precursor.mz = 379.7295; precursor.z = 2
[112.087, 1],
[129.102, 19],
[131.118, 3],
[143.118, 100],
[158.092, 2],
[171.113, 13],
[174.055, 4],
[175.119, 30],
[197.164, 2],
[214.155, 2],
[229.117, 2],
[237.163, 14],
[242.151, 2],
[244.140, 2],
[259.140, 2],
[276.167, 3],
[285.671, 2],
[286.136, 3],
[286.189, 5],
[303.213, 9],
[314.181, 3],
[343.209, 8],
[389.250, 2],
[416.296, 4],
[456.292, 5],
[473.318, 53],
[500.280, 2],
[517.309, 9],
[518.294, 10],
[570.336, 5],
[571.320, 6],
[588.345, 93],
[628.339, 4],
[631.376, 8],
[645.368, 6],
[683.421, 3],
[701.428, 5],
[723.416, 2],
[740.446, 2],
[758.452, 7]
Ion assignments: {"y1": 175.119, "y2": 303.213, "y3": 416.296, "y4": 473.318, "y4 2+": 237.163, "y5": 588.345, "y6": 701.428, "b2": 171.113, "b3": 286.136, "y1-NH3": 158.092, "y2-NH3": 286.189, "y4-NH3": 456.292, "y5-H2O": 570.336, "y5-NH3": 571.320, "y5-H2O 2+": 285.671, "y6-H2O": 683.421, "a2": 143.118, "prec": 758.452, "internal-LD": 229.117, "Imm-R-NH3": 112.087}
Top hit: GLDGLKR
Confidence in the match: 99%
Modifications: none; Formula: C32H59N11O10; Calculated monoisotopic mass: 757.4446 Da; Neutral mass: 757.444 Da

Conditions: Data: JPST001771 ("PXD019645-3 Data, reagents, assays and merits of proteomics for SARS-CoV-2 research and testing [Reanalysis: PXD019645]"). Experimental condition: material: cells. Protease for the digest: trypsin. MS used: Orbitrap Fusion Lumos.